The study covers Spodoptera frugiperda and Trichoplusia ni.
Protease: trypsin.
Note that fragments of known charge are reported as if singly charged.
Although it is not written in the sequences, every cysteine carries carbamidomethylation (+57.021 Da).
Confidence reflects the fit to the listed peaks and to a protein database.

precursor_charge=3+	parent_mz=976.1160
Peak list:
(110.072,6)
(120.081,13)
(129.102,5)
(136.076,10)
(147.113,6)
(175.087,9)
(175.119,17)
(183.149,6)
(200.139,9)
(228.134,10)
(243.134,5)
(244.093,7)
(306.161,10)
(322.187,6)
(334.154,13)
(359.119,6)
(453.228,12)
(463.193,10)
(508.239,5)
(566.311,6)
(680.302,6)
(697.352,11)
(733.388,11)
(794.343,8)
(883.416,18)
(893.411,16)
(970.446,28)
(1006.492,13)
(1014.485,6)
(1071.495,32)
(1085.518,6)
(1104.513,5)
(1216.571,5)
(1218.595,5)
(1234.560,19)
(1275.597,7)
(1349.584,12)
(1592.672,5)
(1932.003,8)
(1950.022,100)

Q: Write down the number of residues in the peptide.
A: 27 residues in total.

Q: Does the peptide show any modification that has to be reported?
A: Yes. Modification entry: deamidation on N2.

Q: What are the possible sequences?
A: AN[Deamidated]GEGHLNVLGTGLDQDYTSGEMIMFR
Estimated probability: 95%

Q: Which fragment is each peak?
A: 175.119 [y1 +R] | 322.187 [y2 +F] | 453.228 [y3 +M] | 566.311 [y4 +I] | 697.352 [y5 +M] | 883.416 [y7 +GE] | 970.446 [y8 +S] | 1071.495 [y9 +T] | 1234.560 [y10 +Y] | 1349.584 [y11 +D] | 1592.672 [y13 +DQ] | 244.093 [b3 +AN[Deamidated]G] | 680.302 [b7] | 794.343 [b8 +N] | 893.411 [b9 +V] | 1006.492 [b10 +L] | 200.139 [internal LN-CO] | 228.134 [internal LN] | 359.119 [internal DQD] | 110.072 [Imm-H] | 120.081 [Imm-F] | 136.076 [Imm-Y]

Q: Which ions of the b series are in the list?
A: b3, b7, b8, b9 and b10.

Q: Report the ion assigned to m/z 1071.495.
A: m/z 1071.495 is labelled y9, which refers to the last 9 residues (TSGEMIMFR), charge 1+.